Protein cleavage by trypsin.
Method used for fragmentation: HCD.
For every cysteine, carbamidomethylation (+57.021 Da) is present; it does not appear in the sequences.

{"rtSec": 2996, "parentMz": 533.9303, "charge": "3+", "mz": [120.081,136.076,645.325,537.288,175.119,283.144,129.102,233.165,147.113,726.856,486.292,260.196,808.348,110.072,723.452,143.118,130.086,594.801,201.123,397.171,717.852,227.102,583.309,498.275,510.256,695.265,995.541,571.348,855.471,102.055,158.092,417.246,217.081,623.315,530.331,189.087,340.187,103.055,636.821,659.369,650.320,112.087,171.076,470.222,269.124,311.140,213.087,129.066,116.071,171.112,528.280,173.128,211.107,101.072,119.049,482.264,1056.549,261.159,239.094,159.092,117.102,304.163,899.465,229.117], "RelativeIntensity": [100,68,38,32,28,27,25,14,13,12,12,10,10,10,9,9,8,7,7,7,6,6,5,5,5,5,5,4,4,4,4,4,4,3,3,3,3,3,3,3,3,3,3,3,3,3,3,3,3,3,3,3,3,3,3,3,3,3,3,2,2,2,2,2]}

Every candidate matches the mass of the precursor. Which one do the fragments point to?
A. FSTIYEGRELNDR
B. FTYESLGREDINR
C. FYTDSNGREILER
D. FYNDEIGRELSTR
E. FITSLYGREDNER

FYTDSNGREILER, choice C.

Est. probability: 0.99
Peak annotations: [(102.055, "immonium E"), (112.087, "immonium R-NH3"), (120.081, "immonium F"), (136.076, "immonium Y"), (158.092, "y1-NH3"), (175.119, "y1"), (189.087, "int TD-CO"), (217.081, "int TD"), (283.144, "a2"), (304.163, "y2"), (311.140, "b2"), (417.246, "y3"), (528.280, "y9-H2O^2"), (530.331, "y4"), (537.288, "y9^2"), (594.801, "y10^2"), (645.325, "y11^2"), (659.369, "y5"), (717.852, "y12-H2O^2"), (726.856, "y12^2"), (855.471, "y7-NH3"), (1056.549, "y9-NH3")]